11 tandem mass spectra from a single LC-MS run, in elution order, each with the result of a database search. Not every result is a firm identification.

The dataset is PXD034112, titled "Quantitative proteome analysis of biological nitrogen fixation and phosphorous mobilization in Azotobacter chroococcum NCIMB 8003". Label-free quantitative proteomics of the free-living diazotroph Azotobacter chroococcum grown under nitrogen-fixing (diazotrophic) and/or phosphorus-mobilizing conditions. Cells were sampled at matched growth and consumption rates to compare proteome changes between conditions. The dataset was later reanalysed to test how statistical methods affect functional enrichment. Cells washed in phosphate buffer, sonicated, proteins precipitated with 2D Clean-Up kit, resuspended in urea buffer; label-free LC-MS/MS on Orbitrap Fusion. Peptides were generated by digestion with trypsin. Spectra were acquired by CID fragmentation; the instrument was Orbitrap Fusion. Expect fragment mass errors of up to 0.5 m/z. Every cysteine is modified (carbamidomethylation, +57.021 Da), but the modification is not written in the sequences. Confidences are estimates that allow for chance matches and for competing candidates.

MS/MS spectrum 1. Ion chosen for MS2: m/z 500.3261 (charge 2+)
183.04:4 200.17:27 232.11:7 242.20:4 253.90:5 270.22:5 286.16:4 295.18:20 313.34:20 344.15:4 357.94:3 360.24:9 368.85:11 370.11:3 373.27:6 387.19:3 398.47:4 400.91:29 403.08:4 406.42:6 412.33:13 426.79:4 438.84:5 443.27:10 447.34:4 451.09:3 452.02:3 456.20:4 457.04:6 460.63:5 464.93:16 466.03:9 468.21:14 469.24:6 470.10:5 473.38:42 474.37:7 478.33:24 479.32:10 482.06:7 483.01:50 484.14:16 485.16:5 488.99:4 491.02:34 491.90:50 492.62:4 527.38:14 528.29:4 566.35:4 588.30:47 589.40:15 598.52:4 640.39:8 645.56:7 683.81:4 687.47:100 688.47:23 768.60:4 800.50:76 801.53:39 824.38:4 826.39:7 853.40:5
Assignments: 232.11 -> y2 | 360.24 -> y3 | 473.38 -> y4 | 588.30 -> y5 | 687.47 -> y6 | 800.50 -> y7 | 400.91 -> y7++ | 464.93 -> y8++ | 200.17 -> b2 | 313.34 -> b3 | 412.33 -> b4 | 527.38 -> b5 | 640.39 -> b6 | 768.60 -> b7 | 491.02 -> precursor-H2O++ | 474.37 -> y4 M+1 | 528.29 -> b5 M+1 | 589.40 -> y5 M+1 | 688.47 -> y6 M+1 | 801.53 -> y7 M+1
Top candidate: AKIVDIKGR, 0.99
Formula: C44H82N14O12 | Calculated mass: 998.6237 Da | Share of listed intensity explained: 59% | Bond coverage: 7 of 8 | Order not fixed by the main ion series: G8-R9

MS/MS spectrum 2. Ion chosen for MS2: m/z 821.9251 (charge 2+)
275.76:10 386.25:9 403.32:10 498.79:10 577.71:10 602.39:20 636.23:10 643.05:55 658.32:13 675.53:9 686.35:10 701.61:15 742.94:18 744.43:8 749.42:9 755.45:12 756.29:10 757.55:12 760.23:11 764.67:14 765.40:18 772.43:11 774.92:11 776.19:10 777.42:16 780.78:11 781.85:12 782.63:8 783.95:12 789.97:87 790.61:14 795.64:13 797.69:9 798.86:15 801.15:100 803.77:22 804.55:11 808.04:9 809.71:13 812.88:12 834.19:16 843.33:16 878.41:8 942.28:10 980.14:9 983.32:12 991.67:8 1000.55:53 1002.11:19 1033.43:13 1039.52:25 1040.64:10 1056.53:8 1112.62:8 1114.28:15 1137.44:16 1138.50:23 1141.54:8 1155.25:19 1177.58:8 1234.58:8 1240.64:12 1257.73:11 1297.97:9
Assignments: 403.32 -> y3 | 602.39 -> y5 | 701.61 -> y6 | 1000.55 -> y9 | 1137.44 -> y10 | 742.94 -> y13++ | 942.28 -> b9 | 1112.62 -> b11 | 1240.64 -> b12 | 386.25 -> y3-NH3 | 643.05 -> y11++ or b6 | 812.88 -> precursor-H2O++
Top candidate: GTSLM(+15.99)HPSDVAKVER, 0.99
Formula: C68H115N21O24S | Calculated mass: 1641.8145 Da | Share of listed intensity explained: 23% | Bond coverage: 7 of 14 | Order not fixed by the main ion series: G1-T2, S3-M5, P7-D9, V13-R15

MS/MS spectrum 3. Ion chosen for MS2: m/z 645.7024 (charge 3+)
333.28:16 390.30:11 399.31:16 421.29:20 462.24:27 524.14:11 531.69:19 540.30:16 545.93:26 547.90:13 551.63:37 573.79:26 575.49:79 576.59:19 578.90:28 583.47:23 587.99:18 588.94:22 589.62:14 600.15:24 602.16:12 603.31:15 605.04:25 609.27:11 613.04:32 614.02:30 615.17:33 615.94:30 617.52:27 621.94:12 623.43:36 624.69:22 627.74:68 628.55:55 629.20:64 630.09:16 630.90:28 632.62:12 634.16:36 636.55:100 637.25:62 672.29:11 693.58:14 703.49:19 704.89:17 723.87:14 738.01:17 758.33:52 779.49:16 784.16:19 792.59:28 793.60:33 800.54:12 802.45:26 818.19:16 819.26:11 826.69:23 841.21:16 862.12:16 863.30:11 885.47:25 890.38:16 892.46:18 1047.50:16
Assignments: 333.28 -> y3 | 462.24 -> y4 | 575.49 -> y5 | 703.49 -> y6 | 578.90 -> y11++ | 629.20 -> y12++ | 758.33 -> y14++ | 826.69 -> y15++ | 551.63 -> y15+++ | 862.12 -> y16++ | 613.04 -> y17+++ | 421.29 -> b4 | 779.49 -> b7 | 390.30 -> b7++ | 524.14 -> b10++ | 576.59 -> y5 M+1
Top candidate: VLAHKETPGLADKIEASR, 0.99
Formula: C84H143N25O27 | Calculated mass: 1934.0585 Da | Share of listed intensity explained: 29% | Bond coverage: 11 of 17 | Order not fixed by the main ion series: K5-E6, P8-L10, A11-D12, A16-R18

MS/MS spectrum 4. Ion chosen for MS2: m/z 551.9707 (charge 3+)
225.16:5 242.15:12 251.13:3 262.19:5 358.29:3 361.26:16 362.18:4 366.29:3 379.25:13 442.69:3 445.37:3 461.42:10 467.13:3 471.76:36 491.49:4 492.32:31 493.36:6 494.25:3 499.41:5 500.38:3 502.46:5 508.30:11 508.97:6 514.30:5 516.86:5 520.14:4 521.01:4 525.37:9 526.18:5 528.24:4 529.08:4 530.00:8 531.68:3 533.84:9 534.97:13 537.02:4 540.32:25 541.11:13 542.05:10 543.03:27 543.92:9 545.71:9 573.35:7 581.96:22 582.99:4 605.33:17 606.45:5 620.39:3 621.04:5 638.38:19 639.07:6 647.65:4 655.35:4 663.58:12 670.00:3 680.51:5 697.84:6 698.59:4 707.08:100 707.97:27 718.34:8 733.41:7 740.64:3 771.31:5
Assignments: 262.19 -> y2 | 361.26 -> y3 | 605.33 -> y5 | 733.41 -> y6 | 707.08 -> y12++ | 471.76 -> y12+++ | 242.15 -> b2 | 379.25 -> b3 | 620.39 -> b5 | 461.42 -> b8++ | 525.37 -> b9++ | 225.16 -> b2-NH3 | 492.32 -> y4 or b4 | 581.96 -> y10++ or b10++ | 638.38 -> y11++ or b11-H2O++ | 606.45 -> y5 M+1
Top candidate: LQHLKEGDQLMVSR, 0.99
Formula: C70H120N22O22S | Calculated mass: 1652.8668 Da | Share of listed intensity explained: 49% | Bond coverage: 7 of 13 | Order not fixed by the main ion series: L1-Q2, L4-K5, E6-D8, L10-M11, S13-R14

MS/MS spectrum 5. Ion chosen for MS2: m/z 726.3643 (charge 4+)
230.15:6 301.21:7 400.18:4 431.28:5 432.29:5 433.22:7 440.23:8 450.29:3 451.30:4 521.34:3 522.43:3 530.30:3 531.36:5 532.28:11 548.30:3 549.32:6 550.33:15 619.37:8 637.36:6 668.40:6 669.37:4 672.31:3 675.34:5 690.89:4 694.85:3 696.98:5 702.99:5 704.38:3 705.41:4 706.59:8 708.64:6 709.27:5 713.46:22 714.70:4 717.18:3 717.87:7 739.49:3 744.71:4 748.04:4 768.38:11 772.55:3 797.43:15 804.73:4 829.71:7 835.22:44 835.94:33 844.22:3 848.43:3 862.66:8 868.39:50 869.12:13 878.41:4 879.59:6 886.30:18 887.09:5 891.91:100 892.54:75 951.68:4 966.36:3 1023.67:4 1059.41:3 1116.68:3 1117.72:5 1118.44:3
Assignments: 440.23 -> y4 | 668.40 -> y6 | 748.04 -> y13++ | 706.59 -> y18+++ | 835.22 -> y22+++ | 868.39 -> y23+++ | 891.91 -> y24+++ | 230.15 -> b2 | 301.21 -> b3 | 400.18 -> b4 | 672.31 -> b7 | 869.12 -> y15-H2O++ | 768.38 -> b8-H2O or y20+++ | 797.43 -> y7-H2O or y21+++
Top candidate: TQAVNSANSQFFINHKDNAFLDHGAR, 0.99
Formula: C126H188N40O40 | Calculated mass: 2901.3907 Da | Share of listed intensity explained: 43% | Bond coverage: 8 of 25 | Order not fixed by the main ion series: T1-Q2, N5-A7, S9-I13, N14-F20, L21-D22, H23-R26

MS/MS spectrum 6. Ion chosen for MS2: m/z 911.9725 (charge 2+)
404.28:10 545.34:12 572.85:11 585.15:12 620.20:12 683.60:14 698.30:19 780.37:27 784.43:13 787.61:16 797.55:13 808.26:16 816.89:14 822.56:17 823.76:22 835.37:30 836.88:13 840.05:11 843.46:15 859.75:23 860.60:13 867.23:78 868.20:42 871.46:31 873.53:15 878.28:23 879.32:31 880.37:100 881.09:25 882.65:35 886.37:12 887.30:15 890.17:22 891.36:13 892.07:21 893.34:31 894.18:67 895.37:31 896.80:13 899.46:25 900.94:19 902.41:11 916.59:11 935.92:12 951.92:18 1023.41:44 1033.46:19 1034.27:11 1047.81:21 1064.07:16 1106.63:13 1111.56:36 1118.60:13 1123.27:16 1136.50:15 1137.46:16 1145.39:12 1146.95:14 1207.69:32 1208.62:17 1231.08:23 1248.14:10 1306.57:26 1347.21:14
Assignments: 780.37 -> y7 | 895.37 -> y8 | 1023.41 -> y9 | 1136.50 -> y10 | 1207.69 -> y11 | 1306.57 -> y12 | 1208.62 -> y11 M+1
Top candidate: M(+15.99)LQQVALKDFTGGNER, 0.90
Formula: C77H127N23O26S | Calculated mass: 1821.9043 Da | Share of listed intensity explained: 14% | Bond coverage: 6 of 15 | Order not fixed by the main ion series: M1-Q4, F10-R16

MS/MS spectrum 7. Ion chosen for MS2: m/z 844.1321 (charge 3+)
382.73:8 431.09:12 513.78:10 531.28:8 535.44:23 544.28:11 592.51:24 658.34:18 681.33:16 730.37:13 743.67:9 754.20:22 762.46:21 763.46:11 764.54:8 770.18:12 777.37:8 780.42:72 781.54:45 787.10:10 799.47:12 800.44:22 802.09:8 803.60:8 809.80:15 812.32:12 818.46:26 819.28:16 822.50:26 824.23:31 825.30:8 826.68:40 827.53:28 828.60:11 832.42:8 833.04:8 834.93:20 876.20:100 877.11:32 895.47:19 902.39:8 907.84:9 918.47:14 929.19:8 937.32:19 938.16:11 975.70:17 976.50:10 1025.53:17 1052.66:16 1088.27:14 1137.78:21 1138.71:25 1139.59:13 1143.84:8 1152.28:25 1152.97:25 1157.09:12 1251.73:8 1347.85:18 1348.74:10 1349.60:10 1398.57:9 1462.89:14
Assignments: 544.28 -> y5 | 681.33 -> y6 | 780.42 -> y7 | 895.47 -> y8 | 1137.78 -> y10 | 1347.85 -> y12 | 937.32 -> y17++ | 1152.28 -> y21++ | 658.34 -> b6 | 800.44 -> b8 | 535.44 -> b10++ | 592.51 -> b11++ | 754.20 -> b14++ | 818.46 -> b15++ | 876.20 -> b16++ | 762.46 -> y7-H2O or b21+++ | 781.54 -> y7 M+1 | 1348.74 -> y12 M+1
Top candidate: AREATEAAIRNPLLEDVHLQGAR, 0.99
Formula: C107H180N36O35 | Calculated mass: 2529.3412 Da | Share of listed intensity explained: 44% | Bond coverage: 11 of 22 | Order not fixed by the main ion series: A1-R2, E3-E6, I9-R10, P12-L13, L19-R23

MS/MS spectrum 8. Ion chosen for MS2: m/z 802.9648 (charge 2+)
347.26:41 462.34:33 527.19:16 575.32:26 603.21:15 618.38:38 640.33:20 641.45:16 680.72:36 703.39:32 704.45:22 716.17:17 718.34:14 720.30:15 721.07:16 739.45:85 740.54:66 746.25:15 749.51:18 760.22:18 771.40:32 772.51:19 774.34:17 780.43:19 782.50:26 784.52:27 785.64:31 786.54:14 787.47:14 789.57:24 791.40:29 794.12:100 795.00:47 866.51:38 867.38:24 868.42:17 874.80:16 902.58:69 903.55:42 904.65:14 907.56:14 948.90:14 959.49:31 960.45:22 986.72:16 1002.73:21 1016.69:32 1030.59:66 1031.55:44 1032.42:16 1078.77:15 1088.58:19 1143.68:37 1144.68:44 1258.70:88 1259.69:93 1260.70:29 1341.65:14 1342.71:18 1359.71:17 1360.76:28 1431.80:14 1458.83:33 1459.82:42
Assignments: 347.26 -> y3 | 462.34 -> y4 | 575.32 -> y5 | 703.39 -> y7 | 866.51 -> y8 | 1078.77 -> y10 | 527.19 -> b5 | 640.33 -> b6 | 739.45 -> b7 | 902.58 -> b8 | 959.49 -> b9 | 1030.59 -> b10 | 1143.68 -> b11 | 1258.70 -> b12 | 1359.71 -> b13 | 1458.83 -> b14 | 1341.65 -> b13-H2O | 1342.71 -> b13-NH3 | 794.12 -> precursor-H2O++ | 867.38 -> y8 M+1 | 903.55 -> b8 M+1 | 960.45 -> b9 M+1 | 1031.55 -> b10 M+1
Top candidate: AVAERIVYGALDTVK, 0.99
Formula: C72H121N19O22 | Calculated mass: 1603.8934 Da | Share of listed intensity explained: 47% | Bond coverage: 10 of 14 | Order not fixed by the main ion series: A1-R5

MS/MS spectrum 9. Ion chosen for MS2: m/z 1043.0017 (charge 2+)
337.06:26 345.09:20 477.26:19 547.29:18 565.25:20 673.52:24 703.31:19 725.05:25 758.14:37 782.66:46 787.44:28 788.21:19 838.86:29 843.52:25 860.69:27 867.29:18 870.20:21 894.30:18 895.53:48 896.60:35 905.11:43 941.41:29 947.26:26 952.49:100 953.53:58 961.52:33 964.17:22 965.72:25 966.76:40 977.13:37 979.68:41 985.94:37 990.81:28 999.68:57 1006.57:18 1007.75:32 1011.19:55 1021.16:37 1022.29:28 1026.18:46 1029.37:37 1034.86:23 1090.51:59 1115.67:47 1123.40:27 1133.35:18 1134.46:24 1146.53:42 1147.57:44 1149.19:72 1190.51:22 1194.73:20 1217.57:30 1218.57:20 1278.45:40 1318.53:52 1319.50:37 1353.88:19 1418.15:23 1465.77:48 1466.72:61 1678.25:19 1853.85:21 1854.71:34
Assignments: 895.53 -> y8 | 952.49 -> y9 | 1146.53 -> y11 | 1217.57 -> y12 | 1318.53 -> y13 | 1465.77 -> y14 | 905.11 -> y17++ | 961.52 -> y18++ | 1133.35 -> b10 | 1190.51 -> b11 | 870.20 -> b16++ | 1853.85 -> b17 | 1034.86 -> precursor-NH3++ | 896.60 -> y8 M+1 | 953.53 -> y9 M+1 | 1218.57 -> y12 M+1 | 1319.50 -> y13 M+1
Top candidate: YLDEVFTAGHGSLYANDGR, 0.98
Formula: C92H133N25O31 | Calculated mass: 2083.9599 Da | Share of listed intensity explained: 30% | Bond coverage: 10 of 18 | Order not fixed by the main ion series: D3-V5, G9-H10, S12-N16, G18-R19

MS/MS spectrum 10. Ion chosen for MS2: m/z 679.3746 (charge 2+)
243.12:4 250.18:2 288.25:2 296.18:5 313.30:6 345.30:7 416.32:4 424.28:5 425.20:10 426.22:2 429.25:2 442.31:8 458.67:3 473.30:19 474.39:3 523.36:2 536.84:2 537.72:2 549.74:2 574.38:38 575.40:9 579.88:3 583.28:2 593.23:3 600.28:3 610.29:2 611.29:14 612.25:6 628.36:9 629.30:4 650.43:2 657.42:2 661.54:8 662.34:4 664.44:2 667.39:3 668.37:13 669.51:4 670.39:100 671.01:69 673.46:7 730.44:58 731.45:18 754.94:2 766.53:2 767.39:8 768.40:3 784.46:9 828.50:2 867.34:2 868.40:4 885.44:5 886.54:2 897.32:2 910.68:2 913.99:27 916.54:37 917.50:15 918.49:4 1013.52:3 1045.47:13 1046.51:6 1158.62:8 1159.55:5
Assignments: 288.25 -> y2 | 345.30 -> y3 | 416.32 -> y4 | 473.30 -> y5 | 574.38 -> y6 | 673.46 -> y7 | 730.44 -> y8 | 916.54 -> y9 | 1045.47 -> y10 | 1158.62 -> y11 | 579.88 -> y11++ | 313.30 -> b3 | 442.31 -> b4 | 628.36 -> b5 | 784.46 -> b7 | 885.44 -> b8 | 1013.52 -> b10 | 296.18 -> b3-NH3 | 424.28 -> b4-H2O | 425.20 -> b4-NH3 | 610.29 -> b5-H2O | 611.29 -> b5-NH3 | 667.39 -> b6-H2O | 668.37 -> b6-NH3 | 766.53 -> b7-H2O | 767.39 -> b7-NH3 | 868.40 -> b8-NH3 | 600.28 -> a5 | 670.39 -> precursor-H2O++ | 426.22 -> b4-NH3 M+1 | 474.39 -> y5 M+1 | 575.40 -> y6 M+1 | 612.25 -> b5-NH3 M+1 | 629.30 -> b5 M+1 | 669.51 -> b6-NH3 M+1 | 731.45 -> y8 M+1 | 768.40 -> b7-NH3 M+1 | 886.54 -> b8 M+1 | 917.50 -> y9 M+1 | 1046.51 -> y10 M+1 | 1159.55 -> y11 M+1
Top candidate: QALEWGVTGAGLR, 0.99
Formula: C60H96N18O18 | Calculated mass: 1356.7150 Da | Share of listed intensity explained: 76% | Bond coverage: 10 of 12 | Order not fixed by the main ion series: Q1-A2, L12-R13

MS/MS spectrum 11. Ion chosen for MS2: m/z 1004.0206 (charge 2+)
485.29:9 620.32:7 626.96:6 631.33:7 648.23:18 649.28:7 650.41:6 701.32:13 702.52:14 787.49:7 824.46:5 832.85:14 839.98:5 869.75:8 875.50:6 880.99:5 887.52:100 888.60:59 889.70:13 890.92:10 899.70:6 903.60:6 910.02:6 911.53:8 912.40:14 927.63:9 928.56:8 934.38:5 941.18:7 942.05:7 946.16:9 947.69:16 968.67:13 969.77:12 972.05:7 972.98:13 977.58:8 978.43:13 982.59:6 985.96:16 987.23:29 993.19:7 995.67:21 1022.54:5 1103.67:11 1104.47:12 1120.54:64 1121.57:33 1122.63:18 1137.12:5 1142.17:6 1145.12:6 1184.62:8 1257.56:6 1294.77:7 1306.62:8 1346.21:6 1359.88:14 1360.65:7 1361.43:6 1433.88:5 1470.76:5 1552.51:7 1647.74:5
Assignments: 701.32 -> y5 | 887.52 -> y7 | 1359.88 -> y11 | 648.23 -> b5 | 1120.54 -> b9 | 1306.62 -> b11 | 1470.76 -> y12-H2O | 631.33 -> b5-NH3 | 875.50 -> b7-NH3 | 620.32 -> a5 | 977.58 -> a8 | 649.28 -> b5 M+1 | 888.60 -> y7 M+1 | 1121.57 -> b9 M+1
Top candidate: RYAQEPFLDGEQLVWR, 0.60